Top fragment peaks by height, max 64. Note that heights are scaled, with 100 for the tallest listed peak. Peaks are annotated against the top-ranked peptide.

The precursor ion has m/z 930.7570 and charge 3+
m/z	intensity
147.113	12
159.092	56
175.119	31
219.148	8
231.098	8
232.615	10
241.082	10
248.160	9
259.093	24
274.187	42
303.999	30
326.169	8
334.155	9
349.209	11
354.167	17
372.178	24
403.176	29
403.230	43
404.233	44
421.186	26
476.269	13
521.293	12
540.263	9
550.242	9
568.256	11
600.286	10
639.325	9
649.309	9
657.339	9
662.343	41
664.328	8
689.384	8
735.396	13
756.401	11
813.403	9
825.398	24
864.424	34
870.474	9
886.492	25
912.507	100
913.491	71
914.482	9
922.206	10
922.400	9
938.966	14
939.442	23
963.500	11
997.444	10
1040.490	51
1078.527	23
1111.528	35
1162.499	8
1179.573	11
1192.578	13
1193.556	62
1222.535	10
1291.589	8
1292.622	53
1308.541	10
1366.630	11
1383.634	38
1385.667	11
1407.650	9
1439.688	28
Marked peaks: y1 = 147.113, y2 = 248.160, y4 = 476.269, y6 = 662.343, y7 = 825.398, y8 = 939.442, y9 = 1040.490, y10 = 1111.528, y13 = 1383.634, b2 = 259.093, b3 = 372.178, b5 = 600.286, b10 = 1308.541, y8-NH3 = 922.400, y13-NH3 = 1366.630, b2-H2O = 241.082, b3-H2O = 354.167, a2 = 231.098, immonium W = 159.092
Possible identities: {"EEILDNWNM(+15.99)FVGSQATNYGEDLTK": "99%"}
Theoretical neutral mass: 2789.2490 Da
Precursor mass error: +0.0 ppm
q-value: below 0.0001
Protein: Reticulocalbin-1 (RCN1, G3N2L2)
Location: 303-326
Organism: Bos taurus
Precursor neutral mass: 2789.249 Da
Order taken from the database: L4-D5, N6-F10, G12-Q14, G19-E20, D21-L22

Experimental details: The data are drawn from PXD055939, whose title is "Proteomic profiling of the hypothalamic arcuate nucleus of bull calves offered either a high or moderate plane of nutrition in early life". The specimen is from Bos taurus. Sample details: material: hypothalamic arcuate nucleus. The proteins were cleaved with trypsin. Run on Q Exactive HF, fragmented with HCD.